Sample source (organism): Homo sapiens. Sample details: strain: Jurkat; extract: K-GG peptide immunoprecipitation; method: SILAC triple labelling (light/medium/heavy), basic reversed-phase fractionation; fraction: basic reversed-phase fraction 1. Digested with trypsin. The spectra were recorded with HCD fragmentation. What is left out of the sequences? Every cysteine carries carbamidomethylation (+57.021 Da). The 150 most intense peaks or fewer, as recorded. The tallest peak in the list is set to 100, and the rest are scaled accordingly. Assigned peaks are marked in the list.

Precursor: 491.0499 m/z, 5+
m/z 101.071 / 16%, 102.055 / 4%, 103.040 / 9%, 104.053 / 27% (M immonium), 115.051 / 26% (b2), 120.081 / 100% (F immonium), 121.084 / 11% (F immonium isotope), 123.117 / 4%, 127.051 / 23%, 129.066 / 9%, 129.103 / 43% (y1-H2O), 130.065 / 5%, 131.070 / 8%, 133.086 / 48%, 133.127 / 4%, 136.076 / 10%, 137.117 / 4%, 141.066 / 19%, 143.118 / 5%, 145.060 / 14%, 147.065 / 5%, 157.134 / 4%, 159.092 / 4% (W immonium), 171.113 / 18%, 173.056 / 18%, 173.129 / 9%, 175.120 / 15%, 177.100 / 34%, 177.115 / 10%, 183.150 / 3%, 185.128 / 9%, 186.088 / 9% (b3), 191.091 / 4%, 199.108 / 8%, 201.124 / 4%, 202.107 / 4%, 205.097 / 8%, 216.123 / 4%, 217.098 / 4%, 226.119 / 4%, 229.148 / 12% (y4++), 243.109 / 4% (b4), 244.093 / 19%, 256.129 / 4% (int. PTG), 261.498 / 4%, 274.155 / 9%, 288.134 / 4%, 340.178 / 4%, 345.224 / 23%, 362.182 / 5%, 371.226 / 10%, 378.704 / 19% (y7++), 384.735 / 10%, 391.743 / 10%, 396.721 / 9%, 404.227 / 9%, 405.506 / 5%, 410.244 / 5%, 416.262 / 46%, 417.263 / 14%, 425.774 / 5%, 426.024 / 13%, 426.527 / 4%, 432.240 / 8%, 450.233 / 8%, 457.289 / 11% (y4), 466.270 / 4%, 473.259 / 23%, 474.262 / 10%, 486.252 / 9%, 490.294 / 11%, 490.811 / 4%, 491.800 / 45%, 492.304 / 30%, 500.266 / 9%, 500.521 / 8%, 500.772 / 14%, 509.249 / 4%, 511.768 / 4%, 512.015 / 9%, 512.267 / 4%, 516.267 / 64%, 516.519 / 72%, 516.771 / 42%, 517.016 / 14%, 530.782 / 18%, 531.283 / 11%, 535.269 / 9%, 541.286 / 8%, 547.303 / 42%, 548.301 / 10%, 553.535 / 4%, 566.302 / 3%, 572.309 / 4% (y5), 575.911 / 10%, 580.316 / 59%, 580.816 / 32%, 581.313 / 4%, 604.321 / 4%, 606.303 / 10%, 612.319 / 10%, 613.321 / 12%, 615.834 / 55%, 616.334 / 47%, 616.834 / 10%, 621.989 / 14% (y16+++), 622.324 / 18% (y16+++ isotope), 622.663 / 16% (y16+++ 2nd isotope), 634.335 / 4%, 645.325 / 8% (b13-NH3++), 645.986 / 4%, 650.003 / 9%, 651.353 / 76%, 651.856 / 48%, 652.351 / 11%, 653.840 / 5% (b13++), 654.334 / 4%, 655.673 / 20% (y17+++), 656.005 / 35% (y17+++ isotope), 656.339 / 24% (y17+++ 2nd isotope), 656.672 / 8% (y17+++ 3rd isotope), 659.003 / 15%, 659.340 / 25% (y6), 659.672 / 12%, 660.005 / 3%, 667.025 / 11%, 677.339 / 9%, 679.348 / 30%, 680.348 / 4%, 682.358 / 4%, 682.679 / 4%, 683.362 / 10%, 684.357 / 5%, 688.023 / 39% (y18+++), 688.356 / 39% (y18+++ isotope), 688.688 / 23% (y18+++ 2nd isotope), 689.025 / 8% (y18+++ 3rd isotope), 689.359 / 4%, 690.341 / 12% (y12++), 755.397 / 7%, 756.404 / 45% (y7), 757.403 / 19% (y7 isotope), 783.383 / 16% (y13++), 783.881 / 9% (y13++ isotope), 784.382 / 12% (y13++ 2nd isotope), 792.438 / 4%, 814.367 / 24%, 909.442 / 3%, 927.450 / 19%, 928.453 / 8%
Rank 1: GGAGFPTGLKWSFM[Oxidation]NKPSDGRPK
Certainty: firm
Modifications: oxidation on M14
Elemental formula: C110H167N31O31S
Intensity explained: 29%
Backbone bonds with an ion: 13 of 22
Taxon: Homo sapiens
Precursor neutral mass: 2450.213 Da
Stretches of unproven order: G8-K10, S12-F13, M14-K16, G20-K23